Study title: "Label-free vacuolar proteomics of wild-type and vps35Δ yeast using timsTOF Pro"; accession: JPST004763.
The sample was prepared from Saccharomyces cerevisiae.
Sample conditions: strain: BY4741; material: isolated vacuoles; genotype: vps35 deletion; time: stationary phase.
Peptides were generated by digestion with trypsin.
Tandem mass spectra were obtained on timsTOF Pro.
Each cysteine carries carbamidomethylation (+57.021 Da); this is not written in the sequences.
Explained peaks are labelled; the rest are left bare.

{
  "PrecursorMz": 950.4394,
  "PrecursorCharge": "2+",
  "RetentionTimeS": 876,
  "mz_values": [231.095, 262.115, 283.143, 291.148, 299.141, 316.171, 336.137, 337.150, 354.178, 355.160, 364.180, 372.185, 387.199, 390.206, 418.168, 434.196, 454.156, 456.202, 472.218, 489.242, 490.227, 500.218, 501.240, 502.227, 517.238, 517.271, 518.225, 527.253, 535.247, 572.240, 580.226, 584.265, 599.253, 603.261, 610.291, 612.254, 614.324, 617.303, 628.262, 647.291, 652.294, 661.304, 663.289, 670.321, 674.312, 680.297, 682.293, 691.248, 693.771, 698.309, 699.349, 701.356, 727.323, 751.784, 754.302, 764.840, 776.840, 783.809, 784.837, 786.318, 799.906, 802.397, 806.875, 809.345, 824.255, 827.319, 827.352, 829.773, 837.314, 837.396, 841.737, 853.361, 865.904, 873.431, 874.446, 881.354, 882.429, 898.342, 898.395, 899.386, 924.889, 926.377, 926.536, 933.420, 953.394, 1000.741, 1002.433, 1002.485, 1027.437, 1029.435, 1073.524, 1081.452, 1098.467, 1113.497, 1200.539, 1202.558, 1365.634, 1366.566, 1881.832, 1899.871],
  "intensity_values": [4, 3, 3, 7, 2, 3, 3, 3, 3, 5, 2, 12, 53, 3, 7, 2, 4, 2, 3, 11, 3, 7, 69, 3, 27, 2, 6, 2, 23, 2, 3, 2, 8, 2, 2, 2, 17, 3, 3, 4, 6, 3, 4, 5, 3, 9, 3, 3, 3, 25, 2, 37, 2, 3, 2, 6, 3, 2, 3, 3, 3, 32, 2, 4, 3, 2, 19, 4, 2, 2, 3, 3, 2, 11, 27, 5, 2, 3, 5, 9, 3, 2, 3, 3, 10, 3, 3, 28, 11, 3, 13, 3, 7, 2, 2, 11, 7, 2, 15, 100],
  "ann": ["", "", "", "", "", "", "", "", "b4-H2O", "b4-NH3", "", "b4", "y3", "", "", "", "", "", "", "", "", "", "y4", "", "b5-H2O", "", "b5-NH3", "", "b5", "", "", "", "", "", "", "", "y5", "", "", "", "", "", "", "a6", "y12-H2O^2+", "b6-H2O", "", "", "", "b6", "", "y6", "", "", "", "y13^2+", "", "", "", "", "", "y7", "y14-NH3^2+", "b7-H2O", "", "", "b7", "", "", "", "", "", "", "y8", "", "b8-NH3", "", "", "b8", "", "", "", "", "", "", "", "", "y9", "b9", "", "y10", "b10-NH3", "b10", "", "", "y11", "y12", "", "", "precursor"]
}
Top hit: GNVTYYEAEATSINPDR
Estimated probability: 99%
Formula: C81H122N22O31
Error: -0.2 ppm
Matched intensity: 68%
Cleavages seen: 11 of 16
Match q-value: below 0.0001